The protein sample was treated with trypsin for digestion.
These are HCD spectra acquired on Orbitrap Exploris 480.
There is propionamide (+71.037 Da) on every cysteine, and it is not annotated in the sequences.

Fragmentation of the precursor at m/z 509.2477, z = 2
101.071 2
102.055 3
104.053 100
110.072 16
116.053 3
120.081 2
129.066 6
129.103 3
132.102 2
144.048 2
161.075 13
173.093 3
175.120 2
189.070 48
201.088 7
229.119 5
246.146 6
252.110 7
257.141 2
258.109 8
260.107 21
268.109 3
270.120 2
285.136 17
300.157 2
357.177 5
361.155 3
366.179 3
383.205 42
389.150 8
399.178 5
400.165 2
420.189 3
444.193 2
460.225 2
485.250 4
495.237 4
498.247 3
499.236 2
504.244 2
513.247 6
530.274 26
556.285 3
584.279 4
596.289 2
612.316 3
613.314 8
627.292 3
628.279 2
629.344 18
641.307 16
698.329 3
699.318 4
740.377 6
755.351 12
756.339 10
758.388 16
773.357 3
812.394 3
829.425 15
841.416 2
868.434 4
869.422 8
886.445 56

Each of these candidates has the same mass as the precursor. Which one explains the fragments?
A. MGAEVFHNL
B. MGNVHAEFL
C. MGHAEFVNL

A: MGAEVFHNL.

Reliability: 0.99
Explained peaks:
int GA-CO	101.07
E immonium	102.06
M immonium	104.05
H immonium	110.07
F immonium	120.08
int GA	129.07
y1	132.10
a2	161.08
int AE-CO	173.09
b2	189.07
int AE	201.09
y2-NH3	229.12
y2	246.15
int HN	252.11
int FH-CO	257.14
int GAE	258.11
b3	260.11
int FH	285.14
int AEV	300.16
int GAEV	357.18
a4	361.16
y3-NH3	366.18
y3	383.21
b4	389.15
int FHN	399.18
int VFHN	498.25
y4-NH3	513.25
y4	530.27
y5-NH3	612.32
y5	629.34
y6-H2O	740.38
y6	758.39
y7-NH3	812.39
y7	829.43
y8-H2O	868.43
y8-NH3	869.42
y8	886.45